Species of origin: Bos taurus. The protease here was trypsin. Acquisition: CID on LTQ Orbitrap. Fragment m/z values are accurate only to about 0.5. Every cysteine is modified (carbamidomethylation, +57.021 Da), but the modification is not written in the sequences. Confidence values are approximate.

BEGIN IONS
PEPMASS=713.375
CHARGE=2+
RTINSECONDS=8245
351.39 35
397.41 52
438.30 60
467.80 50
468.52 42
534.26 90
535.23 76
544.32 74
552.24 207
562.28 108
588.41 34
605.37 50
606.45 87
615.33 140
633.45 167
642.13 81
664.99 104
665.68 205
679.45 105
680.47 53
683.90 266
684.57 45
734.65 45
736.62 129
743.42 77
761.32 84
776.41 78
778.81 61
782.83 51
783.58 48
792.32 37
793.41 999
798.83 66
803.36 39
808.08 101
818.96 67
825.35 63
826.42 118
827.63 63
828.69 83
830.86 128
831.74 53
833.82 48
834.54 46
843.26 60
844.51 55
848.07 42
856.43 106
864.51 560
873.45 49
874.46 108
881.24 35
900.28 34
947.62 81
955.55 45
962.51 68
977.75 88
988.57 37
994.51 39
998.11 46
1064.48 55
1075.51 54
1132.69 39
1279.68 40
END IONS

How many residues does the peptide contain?
Its length is 14 residues.

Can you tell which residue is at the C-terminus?
K (lysine).

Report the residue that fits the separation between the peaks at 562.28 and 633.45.
The interval measures 71.17 and matches alanine (A), residue mass 71.04.

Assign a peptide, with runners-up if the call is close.
VDFSLAGALNSGFK (prob. 0.99)

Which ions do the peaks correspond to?
y_3: 351.39
y_4: 438.30
y_5: 552.24
y_7: 736.62
y_8: 793.41
y_9: 864.51
y_10: 977.75
y_11: 1064.48
y_12^2: 606.45
b_5: 562.28
b_6: 633.45
b_8: 761.32
b_9: 874.46
b_10: 988.57
b_11: 1075.51
b_12: 1132.69
b_13: 1279.68
y_8-NH3: 776.41
b_5-H2O: 544.32
b_6-H2O: 615.33
b_8-H2O: 743.42
b_9-H2O: 856.43
a_6: 605.37
a_5 or y_5-H2O: 534.26

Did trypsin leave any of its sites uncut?
Zero missed sites.

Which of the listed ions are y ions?
y3, y4, y5, y7, y8, y9, y10, y11 and y12.

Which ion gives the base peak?
Peak at m/z 793.41, assigned y_8: the last 8 residues (GALNSGFK), charge 1+.

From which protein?
Glial fibrillary acidic protein (GFAP, Q28115), residues 46 to 59.